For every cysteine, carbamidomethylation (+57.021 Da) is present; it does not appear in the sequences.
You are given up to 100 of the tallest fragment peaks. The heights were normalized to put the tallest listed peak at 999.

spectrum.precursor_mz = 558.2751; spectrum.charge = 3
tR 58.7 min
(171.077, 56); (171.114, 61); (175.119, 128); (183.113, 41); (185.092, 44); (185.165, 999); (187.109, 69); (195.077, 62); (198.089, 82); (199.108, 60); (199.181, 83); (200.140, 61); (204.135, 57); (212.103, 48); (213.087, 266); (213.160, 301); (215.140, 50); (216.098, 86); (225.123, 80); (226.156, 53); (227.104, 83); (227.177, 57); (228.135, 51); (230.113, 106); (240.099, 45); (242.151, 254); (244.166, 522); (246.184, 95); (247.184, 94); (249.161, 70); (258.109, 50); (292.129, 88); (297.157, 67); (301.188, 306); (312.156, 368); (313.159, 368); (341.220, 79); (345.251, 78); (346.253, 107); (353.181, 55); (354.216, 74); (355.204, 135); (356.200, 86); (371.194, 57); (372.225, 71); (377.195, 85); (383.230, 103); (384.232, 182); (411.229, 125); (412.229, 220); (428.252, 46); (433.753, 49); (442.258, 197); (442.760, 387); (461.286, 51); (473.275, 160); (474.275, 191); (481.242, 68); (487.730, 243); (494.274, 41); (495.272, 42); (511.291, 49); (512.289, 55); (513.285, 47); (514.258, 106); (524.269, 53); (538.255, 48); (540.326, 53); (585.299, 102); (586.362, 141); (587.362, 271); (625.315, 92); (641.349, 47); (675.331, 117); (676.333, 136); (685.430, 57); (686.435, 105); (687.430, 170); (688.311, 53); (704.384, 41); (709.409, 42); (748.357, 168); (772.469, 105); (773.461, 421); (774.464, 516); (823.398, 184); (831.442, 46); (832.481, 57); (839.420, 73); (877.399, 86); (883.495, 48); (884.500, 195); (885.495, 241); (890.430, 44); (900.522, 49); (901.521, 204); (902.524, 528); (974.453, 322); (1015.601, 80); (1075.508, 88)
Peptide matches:
1. QELQVTPEYAHMAR	90%
Modifications: none
Calculated mass: 1671.8039 Da
Precursor mass error: -0.3 ppm
Protein: Cameo1 (Cameo1, D2KXB2)
Taxon: Bombyx mori
Neutral mass: 1671.803 Da
Marked peaks: y8 (974.453), y8^2 (487.730), y6 (748.357), y1 (175.119), a2 (230.113), y4 (514.258), y5 (585.299), y9 (1075.508), y7 (877.399), y3 (377.195), b4-H2O (481.242), b3 (371.194), b3-H2O (353.181), b2 (258.109), y9^2 (538.255), b2-H2O (240.099)
Likely also present: VLQSVLTQPK [z=2] - b2 (213.160), y2 (244.166), b3 (341.220), y3 (372.225), b4 (428.252), y4 (473.275), y6 (685.430), y8 (900.522)

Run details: Sample organism: Bombyx mori. Sample conditions: material: whole animal; time: pupa, day 3 post-pupation; stage: pupa. The protein sample was treated with trypsin for digestion. The fragmentation method was HCD, and the measurements were made on Orbitrap Exploris 480.